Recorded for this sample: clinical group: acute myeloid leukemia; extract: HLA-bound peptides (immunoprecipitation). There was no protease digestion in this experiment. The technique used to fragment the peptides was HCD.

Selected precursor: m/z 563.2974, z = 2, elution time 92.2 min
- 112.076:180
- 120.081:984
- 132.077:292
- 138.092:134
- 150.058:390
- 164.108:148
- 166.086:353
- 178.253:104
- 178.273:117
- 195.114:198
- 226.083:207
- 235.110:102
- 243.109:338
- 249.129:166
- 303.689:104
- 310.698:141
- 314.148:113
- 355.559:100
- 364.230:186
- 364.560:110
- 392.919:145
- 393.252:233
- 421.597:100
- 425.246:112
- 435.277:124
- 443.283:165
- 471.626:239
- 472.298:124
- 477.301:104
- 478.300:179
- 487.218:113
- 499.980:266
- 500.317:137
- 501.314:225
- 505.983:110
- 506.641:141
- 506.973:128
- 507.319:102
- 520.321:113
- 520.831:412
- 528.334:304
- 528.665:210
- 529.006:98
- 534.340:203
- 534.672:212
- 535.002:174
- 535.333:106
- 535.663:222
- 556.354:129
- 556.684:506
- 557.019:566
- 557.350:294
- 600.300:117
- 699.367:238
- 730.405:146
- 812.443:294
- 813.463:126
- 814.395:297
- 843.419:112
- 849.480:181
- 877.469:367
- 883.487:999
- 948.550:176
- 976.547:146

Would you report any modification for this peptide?
No modifications to list.

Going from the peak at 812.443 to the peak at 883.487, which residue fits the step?
The spacing comes out at 71.044. That corresponds to alanine (A), residue mass 71.037.

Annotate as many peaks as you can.
mz,ion
150.058,y1 +M
249.129,y2 +V
699.367,y5 +RFF
812.443,y6 +I
883.487,y7 +A
243.109,b2 +NQ
314.148,b3 +A
730.405,b6 +IRF
877.469,b7 +F
976.547,b8 +V
226.083,b2-NH3
849.480,a7
948.550,a8
120.081,imm(F)

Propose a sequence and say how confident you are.
NQAIRFFVM (0.99)

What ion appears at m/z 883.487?
At m/z 883.487 the ion is y7, which denotes the last 7 residues (AIRFFVM), charge 1+.

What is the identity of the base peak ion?
The signal at m/z 883.487 corresponds to y7, namely the last 7 residues (AIRFFVM), charge 1+.

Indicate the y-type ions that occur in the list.
y1, y2, y5, y6 and y7.